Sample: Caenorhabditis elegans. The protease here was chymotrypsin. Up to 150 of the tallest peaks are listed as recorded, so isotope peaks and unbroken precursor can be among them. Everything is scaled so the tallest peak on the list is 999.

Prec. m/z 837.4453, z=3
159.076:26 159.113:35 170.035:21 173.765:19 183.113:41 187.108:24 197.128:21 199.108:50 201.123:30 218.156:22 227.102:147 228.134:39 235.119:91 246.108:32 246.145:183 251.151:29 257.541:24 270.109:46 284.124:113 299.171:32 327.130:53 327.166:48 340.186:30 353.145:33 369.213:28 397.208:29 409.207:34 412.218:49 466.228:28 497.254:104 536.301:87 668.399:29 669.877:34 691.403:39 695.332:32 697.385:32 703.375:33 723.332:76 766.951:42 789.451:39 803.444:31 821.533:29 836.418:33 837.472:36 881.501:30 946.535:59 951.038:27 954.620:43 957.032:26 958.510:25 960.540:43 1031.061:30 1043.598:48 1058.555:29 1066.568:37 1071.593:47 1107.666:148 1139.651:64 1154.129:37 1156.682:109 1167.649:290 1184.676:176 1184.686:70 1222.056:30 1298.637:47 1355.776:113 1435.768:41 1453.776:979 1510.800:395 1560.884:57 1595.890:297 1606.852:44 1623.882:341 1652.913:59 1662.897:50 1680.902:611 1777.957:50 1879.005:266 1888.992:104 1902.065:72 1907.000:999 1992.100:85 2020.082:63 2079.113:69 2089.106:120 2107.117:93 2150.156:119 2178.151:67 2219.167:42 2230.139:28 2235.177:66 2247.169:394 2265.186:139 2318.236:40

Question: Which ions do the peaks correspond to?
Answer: 246.145 [y(2)]; 958.510 [b(9)]; 1071.593 [b(10)]; 536.301 [b(10)(2+)]; 1184.676 [b(11)]; 669.877 [b(13)(2+)]; 1453.776 [b(14)]; 1510.800 [b(15)]; 1623.882 [b(16)]; 1680.902 [b(17)]; 1777.957 [b(18)]; 1907.000 [b(19)]; 2020.082 [b(20)]; 2107.117 [b(21)]; 2178.151 [b(22)]; 2265.186 [b(23)]; 228.134 [y(2)-H2O]; 2318.236 [y(23)-H2O]; 1167.649 [b(11)-NH3]; 1435.768 [b(14)-H2O]; 1606.852 [b(16)-NH3]; 803.444 [b(16)-H2O(2+)]; 1662.897 [b(17)-H2O]; 1888.992 [b(19)-H2O]; 2089.106 [b(21)-H2O]; 2247.169 [b(23)-H2O]; 1043.598 [a(10)]; 1156.682 [a(11)]; 1595.890 [a(16)]; 1652.913 [a(17)]; 1879.005 [a(19)]; 1992.100 [a(20)]; 2079.113 [a(21)]; 2150.156 [a(22)]; 159.076 [int. SA]; 159.113 [int. SV-CO]; 183.113 [int. VT-H2O]; 187.108 [int. SV]; 199.108 [int. PE-CO]; 201.123 [int. VT]; 227.102 [int. PE]; 246.108 [int. SAS]; 270.109 [int. PGD]; 284.124 [int. GPE]; 327.130 [int. PGDG]; 340.186 [int. PEI]; 397.208 [int. IGPE]

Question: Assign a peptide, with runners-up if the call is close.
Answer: SSGDVRRVTLIPGDGIGPEISASVQ
Probability: 0.99

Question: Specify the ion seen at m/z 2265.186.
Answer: m/z 2265.186 = b(23); the first 23 residues (SSGDVRRVTLIPGDGIGPEISAS), charge 1+.

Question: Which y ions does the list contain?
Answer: y2.

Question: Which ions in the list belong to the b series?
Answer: b9, b10, b11, b13, b14, b15, b16, b17, b18, b19, b20, b21, b22 and b23.

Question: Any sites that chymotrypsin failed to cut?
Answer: 1, located after L10.